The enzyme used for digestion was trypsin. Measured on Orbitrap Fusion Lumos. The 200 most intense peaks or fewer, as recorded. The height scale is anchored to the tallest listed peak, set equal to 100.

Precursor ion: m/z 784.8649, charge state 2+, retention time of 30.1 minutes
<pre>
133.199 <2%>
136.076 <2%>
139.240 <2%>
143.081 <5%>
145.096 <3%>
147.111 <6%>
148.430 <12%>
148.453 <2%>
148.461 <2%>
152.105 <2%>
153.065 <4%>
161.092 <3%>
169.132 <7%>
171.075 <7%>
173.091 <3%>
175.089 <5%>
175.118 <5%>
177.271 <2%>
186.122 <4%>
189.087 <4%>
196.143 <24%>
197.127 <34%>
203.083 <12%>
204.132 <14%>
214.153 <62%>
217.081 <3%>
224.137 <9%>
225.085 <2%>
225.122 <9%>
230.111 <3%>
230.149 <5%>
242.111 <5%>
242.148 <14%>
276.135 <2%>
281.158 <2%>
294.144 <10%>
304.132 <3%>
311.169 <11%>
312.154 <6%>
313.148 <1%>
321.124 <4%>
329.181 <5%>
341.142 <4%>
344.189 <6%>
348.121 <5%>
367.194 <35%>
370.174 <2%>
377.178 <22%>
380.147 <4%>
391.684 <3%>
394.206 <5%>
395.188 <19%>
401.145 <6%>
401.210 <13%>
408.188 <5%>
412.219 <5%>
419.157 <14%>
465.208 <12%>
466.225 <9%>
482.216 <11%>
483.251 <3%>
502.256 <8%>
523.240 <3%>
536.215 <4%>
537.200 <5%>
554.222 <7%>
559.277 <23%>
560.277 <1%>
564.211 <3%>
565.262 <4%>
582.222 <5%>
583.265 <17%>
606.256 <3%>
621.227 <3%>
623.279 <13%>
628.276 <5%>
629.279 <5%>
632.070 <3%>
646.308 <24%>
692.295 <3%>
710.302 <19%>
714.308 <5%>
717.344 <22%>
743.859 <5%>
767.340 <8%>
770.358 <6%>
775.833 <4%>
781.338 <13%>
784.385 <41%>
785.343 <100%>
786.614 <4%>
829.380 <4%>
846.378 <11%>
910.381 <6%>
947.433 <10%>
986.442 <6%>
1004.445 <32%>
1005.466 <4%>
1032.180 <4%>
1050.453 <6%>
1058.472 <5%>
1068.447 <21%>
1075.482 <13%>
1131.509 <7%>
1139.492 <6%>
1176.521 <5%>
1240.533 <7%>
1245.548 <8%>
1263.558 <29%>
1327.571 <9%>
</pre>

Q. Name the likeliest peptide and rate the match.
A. QISTAGTEASGTGNM[Oxidation]K (almost certain)

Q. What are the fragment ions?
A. 147.11 is y1 | 214.15 is a2 | 224.14 is b2-H2O | 225.12 is b2-NH3 | 230.11 is int. TAG | 230.15 is y2-CH4SO | 242.15 is b2 | 276.14 is y2-H2O | 294.14 is y2 | 311.17 is b3-H2O | 312.15 is b3-NH3 | 329.18 is b3 | 344.19 is y3-CH4SO | 401.21 is y4-CH4SO | 408.19 is y3 | 412.22 is b4-H2O | 465.21 is y4 | 483.25 is b5-H2O | 502.26 is y5-CH4SO | 559.28 is y6-CH4SO | 560.28 is y6-CH4SO isotope | 606.26 is y6-NH3 | 623.28 is y6 | 646.31 is y7-CH4SO | 692.30 is y7-H2O | 710.30 is y7 | 717.34 is y8-CH4SO | 770.36 is b8-H2O | 781.34 is y8 | 910.38 is y9 | 947.43 is y10-CH4SO | 986.44 is b11-NH3 | 1050.45 is y11-H2O | 1068.45 is y11 | 1139.49 is y12 | 1240.53 is y13 | 1327.57 is y14

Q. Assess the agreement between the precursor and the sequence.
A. A theoretical m/z of 784.8647 puts the error at +0.3 ppm.